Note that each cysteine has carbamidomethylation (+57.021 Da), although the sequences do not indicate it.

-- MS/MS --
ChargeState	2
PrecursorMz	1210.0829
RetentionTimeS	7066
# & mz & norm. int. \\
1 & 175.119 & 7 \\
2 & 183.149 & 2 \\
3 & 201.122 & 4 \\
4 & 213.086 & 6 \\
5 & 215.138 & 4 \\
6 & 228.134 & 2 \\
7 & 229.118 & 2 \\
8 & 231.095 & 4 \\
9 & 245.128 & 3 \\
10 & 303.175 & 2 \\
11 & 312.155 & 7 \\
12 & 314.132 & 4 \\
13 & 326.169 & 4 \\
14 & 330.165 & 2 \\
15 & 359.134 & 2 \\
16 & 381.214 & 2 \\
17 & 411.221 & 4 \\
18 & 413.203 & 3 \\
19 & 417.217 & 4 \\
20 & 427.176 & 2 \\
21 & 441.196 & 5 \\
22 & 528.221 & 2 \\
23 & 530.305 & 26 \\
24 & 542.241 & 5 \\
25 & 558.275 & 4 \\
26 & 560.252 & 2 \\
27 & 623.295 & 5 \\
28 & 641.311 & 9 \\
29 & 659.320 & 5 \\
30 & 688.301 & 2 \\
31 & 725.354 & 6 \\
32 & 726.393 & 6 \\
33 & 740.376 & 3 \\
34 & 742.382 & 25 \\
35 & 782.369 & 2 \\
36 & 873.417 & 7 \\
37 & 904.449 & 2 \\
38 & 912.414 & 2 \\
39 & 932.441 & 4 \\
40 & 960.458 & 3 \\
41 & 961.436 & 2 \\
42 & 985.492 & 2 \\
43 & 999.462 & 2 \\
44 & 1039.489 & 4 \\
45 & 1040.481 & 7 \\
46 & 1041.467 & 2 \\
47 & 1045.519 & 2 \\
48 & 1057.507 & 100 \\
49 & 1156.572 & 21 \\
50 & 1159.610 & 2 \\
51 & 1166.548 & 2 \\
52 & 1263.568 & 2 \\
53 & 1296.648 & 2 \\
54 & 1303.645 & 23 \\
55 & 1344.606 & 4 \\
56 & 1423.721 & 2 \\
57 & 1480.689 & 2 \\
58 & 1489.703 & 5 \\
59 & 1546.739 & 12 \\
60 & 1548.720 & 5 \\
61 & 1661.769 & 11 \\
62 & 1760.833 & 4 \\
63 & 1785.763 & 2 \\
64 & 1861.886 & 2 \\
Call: VDLTETVDGWFVPSMPDLNQR (confidence 99%)
Modified residues: none
Theoretical neutral mass: 2418.1526 Da
Mass error: -0.5 ppm
Explained intensity: 80%
Backbone bonds with an ion: 15 of 20
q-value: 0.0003
Neutral mass: 2418.151 Da
Residues the ladder does not order: V1-E5, P16-D17
Peak annotations: [(175.12, "y1"), (303.18, "y2"), (417.22, "y3"), (530.31, "y4"), (742.38, "y6"), (960.46, "y8"), (1057.51, "y9"), (1156.57, "y10"), (1303.65, "y11"), (1489.70, "y12"), (1661.77, "y14"), (1760.83, "y15"), (1861.89, "y16"), (558.28, "b5"), (659.32, "b6"), (873.42, "b8"), (1546.74, "b14"), (725.35, "y6-NH3"), (1039.49, "y9-H2O"), (1040.48, "y9-NH3"), (411.22, "b4-H2O"), (641.31, "b6-H2O"), (740.38, "b7-H2O"), (201.12, "int TV"), (213.09, "int PD"), (215.14, "int LT"), (228.13, "int LN"), (229.12, "int DL"), (231.10, "int TE"), (312.16, "int DLT-H2O"), (326.17, "int PDL"), (330.17, "int DLT"), (359.13, "int DGW")]

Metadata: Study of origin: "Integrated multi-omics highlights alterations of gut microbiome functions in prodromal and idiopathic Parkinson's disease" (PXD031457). Experimental condition: organism: human gut metagenome; material: feces. The proteins were cleaved with trypsin. The spectra were recorded on Q Exactive HF.